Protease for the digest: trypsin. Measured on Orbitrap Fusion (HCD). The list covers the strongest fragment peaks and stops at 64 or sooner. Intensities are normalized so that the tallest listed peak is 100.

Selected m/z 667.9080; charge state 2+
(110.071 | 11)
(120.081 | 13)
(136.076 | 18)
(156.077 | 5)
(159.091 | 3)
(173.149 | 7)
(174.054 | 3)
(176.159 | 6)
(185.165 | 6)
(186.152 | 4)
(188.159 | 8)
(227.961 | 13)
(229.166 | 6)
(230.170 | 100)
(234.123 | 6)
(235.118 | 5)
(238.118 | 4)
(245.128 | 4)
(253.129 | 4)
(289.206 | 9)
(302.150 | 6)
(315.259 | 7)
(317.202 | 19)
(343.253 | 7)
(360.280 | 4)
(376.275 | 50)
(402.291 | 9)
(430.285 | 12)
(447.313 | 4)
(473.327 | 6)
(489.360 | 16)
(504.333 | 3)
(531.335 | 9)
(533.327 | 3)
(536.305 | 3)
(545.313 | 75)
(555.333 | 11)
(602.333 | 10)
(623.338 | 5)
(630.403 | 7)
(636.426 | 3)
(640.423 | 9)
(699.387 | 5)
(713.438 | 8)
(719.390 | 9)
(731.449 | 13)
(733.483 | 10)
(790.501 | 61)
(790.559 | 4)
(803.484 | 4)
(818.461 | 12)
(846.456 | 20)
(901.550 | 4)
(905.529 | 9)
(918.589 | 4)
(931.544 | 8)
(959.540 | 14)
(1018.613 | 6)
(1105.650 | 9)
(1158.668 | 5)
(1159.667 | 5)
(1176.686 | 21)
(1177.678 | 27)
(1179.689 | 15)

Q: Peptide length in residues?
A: Length: 8 residues.

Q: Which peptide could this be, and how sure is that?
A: [TMT6plex]-SLDGPFIK[TMT6plex]
P(correct): 0.99

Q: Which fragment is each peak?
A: immonium F = 120.081, cleaved tag = 230.170, int. PF = 245.128, a1 = 289.206, int. GPF = 302.150, b1 = 317.202, y1 = 376.275, a2 = 402.291, b2 = 430.285, y2 = 489.360, b3 = 545.313, b4 = 602.333, y3 = 636.426, b5 = 699.387, y4 = 733.483, y5 = 790.501, a6 = 818.461, b6 = 846.456, y6 = 905.529, a7 = 931.544, b7 = 959.540, y7 = 1018.613

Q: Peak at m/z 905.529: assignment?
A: Identity of m/z 905.529: y6 - the last 6 residues (DGPFIK), charge 1+.

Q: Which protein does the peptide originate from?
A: Electrogenic aspartate/glutamate antiporter Aralar, mitochondrial (Aralar, Q9VA73), residues 146 to 153 (other genes whose proteins hold it: 1).

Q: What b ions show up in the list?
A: b1, b2, b3, b4, b5, b6 and b7.

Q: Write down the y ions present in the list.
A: y1, y2, y3, y4, y5, y6 and y7.